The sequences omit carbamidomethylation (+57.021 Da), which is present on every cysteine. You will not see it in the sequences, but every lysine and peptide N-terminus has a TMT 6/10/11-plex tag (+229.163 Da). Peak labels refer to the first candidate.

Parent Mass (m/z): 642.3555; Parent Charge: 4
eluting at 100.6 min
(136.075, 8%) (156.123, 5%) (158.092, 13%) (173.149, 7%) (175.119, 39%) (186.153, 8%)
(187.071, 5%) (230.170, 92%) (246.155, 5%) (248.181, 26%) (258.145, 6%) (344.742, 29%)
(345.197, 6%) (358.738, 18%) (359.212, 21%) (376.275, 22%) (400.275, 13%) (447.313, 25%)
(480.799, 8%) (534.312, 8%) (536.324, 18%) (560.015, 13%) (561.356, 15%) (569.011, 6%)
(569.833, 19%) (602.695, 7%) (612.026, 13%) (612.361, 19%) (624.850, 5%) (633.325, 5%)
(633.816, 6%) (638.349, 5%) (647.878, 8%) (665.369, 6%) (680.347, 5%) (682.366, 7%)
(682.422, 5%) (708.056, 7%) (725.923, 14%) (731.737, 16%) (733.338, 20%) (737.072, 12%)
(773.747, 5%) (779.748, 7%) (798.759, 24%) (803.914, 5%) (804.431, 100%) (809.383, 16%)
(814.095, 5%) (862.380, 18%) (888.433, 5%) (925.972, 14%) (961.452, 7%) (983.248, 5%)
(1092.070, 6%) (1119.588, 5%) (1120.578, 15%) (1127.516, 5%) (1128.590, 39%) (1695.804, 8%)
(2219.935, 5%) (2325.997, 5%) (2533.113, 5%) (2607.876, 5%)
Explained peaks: y1 +R = 175.119 | y2 +A = 246.155 | y6 = 733.338 | y7 +E = 862.380 | y8 +V = 961.452 | y12(2+) = 803.914 | y14(2+) +PF = 925.972 | b1 +E = 359.212 | b2(2+) +K = 358.738 | b4(2+) +PF = 480.799 | b7(2+) +SNS = 624.850 | b9(3+) +KV = 569.011 | b10(3+) +E = 612.026 | b11(3+) +C = 665.369 | b12(3+) +Q = 708.056 | b13(3+) +A = 731.737 | y1-NH3 = 158.092 | whole tag = 230.170 | b10(3+) iso1 = 612.361
Assignment: EKPFSNSKVECQAQAR
Probability: 0.99
Alternative assignments: none
PTMs: only the fixed ones
Formula: C102[13C]12H187N28[15N]3O33S
Explained intensity: 37%
Species: Homo sapiens
Measured neutral mass: 2565.393 Da

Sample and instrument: Sample source (organism): Homo sapiens. The sample: material: lung tissue; clinical group: never-smoker lung adenocarcinoma without EGFR or ALK alteration; extract: tryptic peptides, high-pH reversed-phase fraction, global proteome; fraction: 10. Digestion protease: trypsin. Peptides were fragmented with HCD and the spectra were recorded on Q Exactive.